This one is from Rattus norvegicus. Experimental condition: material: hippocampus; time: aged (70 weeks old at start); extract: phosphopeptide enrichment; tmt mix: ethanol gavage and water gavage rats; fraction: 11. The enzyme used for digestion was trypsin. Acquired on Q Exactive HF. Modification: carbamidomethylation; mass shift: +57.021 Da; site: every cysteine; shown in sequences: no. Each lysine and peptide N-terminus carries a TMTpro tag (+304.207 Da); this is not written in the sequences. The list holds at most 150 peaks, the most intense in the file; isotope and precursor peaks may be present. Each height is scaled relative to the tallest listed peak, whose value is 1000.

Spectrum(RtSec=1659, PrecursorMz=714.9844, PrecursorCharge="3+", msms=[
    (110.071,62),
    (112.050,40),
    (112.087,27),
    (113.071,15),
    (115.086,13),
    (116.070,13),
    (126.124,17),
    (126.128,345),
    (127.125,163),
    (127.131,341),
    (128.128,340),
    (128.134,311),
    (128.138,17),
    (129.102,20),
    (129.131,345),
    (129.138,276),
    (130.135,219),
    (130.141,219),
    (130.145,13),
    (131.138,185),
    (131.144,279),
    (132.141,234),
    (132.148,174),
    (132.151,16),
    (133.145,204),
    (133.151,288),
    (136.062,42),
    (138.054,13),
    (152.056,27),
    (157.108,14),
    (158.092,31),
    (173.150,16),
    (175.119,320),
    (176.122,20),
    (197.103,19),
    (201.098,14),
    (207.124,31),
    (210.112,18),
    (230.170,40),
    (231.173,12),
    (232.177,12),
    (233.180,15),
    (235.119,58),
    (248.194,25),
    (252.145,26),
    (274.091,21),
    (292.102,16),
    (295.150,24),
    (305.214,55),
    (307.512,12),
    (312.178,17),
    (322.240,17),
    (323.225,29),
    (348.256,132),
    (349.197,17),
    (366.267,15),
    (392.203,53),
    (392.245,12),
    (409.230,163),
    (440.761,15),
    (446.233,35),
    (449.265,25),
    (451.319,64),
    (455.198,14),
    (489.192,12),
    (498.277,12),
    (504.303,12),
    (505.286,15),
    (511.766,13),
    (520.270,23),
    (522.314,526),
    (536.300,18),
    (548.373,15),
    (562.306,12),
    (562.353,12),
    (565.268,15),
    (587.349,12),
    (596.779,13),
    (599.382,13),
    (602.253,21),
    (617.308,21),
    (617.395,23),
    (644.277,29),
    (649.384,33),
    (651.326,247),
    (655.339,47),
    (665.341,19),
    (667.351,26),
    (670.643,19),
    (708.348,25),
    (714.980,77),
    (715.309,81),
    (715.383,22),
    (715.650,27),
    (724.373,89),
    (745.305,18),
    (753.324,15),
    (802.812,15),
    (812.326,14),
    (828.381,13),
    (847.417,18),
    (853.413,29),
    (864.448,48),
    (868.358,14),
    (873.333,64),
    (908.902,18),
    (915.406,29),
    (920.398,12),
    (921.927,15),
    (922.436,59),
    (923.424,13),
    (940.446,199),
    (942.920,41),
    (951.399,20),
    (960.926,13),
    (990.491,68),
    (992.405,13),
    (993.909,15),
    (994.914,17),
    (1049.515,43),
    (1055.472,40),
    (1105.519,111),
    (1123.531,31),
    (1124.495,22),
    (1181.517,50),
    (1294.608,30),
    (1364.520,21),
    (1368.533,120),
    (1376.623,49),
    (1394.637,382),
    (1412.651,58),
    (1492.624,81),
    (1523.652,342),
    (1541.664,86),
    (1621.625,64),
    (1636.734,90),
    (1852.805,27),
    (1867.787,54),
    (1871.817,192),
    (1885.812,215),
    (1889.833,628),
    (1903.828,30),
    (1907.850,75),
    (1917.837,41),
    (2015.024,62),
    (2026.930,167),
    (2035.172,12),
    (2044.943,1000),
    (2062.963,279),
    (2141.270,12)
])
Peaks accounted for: immonium H 110.07, immonium R-NH3 112.09, reporter ion 126.12, reporter ion 126.13, reporter ion 127.13, reporter ion 127.13, reporter ion 128.13, reporter ion 128.13, reporter ion 128.14, reporter ion 129.13, reporter ion 129.14, reporter ion 130.14, reporter ion 130.14, reporter ion 130.15, reporter ion 131.14, reporter ion 131.14, reporter ion 132.14, reporter ion 132.15, reporter ion 132.15, reporter ion 133.15, reporter ion 133.15, y1-H2O 157.11, y1-NH3 158.09, y1 175.12, y1 M+1 176.12, int. PH-CO 207.12, int. PH 235.12, y2-NH3 295.15, intact tag 305.21, y2 312.18, y3-NH3 392.20, y3 409.23, b2 449.27, y4-H2O 504.30, y4-NH3 505.29, y4 522.31, b3 536.30, b10-H3PO4^2 596.78, b9^2 602.25, b4 651.33, b5 708.35, parent^3 714.98, parent^3 M+1 715.31, y6 724.37, b13-NH3^2 802.81, b6-NH3 847.42, y7 853.41, b6 864.45, y8-H2O 922.44, y8-NH3 923.42, y8 940.45, b8-H3PO4 990.49, y9 1055.47, b9-H3PO4 1105.52, y10-H3PO4 1124.50, y11-H3PO4 1181.52, y13-H3PO4 1394.64, y13 1492.62, b13-H3PO4 1523.65, b13 1621.63, b14-H3PO4 1636.73
Leading candidate: GSSDGRGS[+79.9663]DSESDLPHR
Conf.: 99%
Modifications: phosphorylation on S8
Chemical formula: C75[13C]7H133N26[15N]2O37P
Theoretical neutral mass: 2141.9300 Da
Share of listed intensity explained: 62%
Backbone bonds with an ion: 13 of 16
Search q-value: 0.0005
Order not fixed by the main ion series: G1-S2, G7-S8, S12-D13